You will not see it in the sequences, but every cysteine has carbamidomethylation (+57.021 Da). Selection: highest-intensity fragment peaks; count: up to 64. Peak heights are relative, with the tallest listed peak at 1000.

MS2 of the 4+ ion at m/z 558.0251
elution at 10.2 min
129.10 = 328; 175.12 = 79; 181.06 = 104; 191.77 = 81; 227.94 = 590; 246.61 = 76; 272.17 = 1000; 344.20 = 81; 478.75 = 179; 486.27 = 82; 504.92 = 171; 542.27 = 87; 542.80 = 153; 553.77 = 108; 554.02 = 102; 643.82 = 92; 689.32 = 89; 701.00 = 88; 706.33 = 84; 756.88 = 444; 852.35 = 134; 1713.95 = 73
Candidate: KESDEKPESDKPGDNIRER (0.90)
Molecular formula: C90H149N29O37
Monoisotopic mass: 2228.0669 Da
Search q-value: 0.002
Order not fixed by the main ion series: E2-K6, P7-E8, S9-D10, P12-D14, N15-E18
Peak annotations:
129.10 = 328 "n/a"; 175.12 = 79 "y1"; 181.06 = 104 "n/a"; 191.77 = 81 "n/a"; 227.94 = 590 "n/a"; 246.61 = 76 "n/a"; 272.17 = 1000 "n/a"; 344.20 = 81 "y5²⁺"; 478.75 = 179 "y8²⁺"; 486.27 = 82 "n/a"; 504.92 = 171 "y13³⁺"; 542.27 = 87 "n/a"; 542.80 = 153 "y9²⁺"; 553.77 = 108 "p-NH3⁴⁺"; 554.02 = 102 "n/a"; 643.82 = 92 "y11²⁺"; 689.32 = 89 "n/a"; 701.00 = 88 "y18³⁺"; 706.33 = 84 "n/a"; 756.88 = 444 "y13²⁺"; 852.35 = 134 "n/a"; 1713.95 = 73 "n/a"

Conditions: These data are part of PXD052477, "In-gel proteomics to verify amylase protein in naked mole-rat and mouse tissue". Species listed for the study: Mus musculus and Heterocephalus glaber. Conditions of this sample: extract: in-gel tryptic digest. Protease used: trypsin. Spectra from Orbitrap Exploris 480, fragmentation method HCD.